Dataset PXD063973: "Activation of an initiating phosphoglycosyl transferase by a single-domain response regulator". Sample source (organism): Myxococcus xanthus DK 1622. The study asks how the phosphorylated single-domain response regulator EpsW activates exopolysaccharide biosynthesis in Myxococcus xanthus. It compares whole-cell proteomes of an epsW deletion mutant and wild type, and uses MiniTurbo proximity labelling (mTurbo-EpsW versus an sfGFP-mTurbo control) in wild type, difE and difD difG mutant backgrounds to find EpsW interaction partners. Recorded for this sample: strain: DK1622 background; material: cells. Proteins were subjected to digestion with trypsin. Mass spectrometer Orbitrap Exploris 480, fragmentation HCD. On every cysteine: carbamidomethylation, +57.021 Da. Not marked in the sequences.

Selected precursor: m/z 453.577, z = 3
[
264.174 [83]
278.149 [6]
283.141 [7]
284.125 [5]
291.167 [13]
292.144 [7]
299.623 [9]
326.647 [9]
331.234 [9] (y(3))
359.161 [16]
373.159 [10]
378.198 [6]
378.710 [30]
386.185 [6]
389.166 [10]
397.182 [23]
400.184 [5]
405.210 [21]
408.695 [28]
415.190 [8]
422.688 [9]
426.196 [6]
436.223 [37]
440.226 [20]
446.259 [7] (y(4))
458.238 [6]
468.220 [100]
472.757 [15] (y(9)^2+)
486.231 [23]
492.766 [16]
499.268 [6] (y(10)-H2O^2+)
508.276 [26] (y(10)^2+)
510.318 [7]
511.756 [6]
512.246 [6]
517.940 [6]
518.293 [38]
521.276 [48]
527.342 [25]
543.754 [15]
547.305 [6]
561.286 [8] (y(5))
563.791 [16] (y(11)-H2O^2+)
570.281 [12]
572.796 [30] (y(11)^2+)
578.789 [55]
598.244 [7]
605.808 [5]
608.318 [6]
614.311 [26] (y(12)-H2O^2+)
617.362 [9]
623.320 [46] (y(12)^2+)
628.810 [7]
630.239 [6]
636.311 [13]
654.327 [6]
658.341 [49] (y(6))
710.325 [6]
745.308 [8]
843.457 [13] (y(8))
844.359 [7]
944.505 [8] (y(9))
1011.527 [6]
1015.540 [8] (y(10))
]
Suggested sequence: LTEATGKPDDALK
Assignment confidence: 99%
Also possible: -
Modifications: none
Molecular formula: C58H99N15O22
Calculated monoisotopic mass: 1357.7089 Da
Share of listed intensity explained: 24%
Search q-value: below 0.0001
Source protein: Adenylate/guanylate cyclase domain protein (MXAN_4188, Q1D4R0)
Location: 357-369
Apparently also in the isolation window: GKHCDFVINSGK (3+), giving y(3) 291.167, y(4) 405.210, y(5) 518.293, b(5) 598.244, y(6) 617.362, b(6) 745.308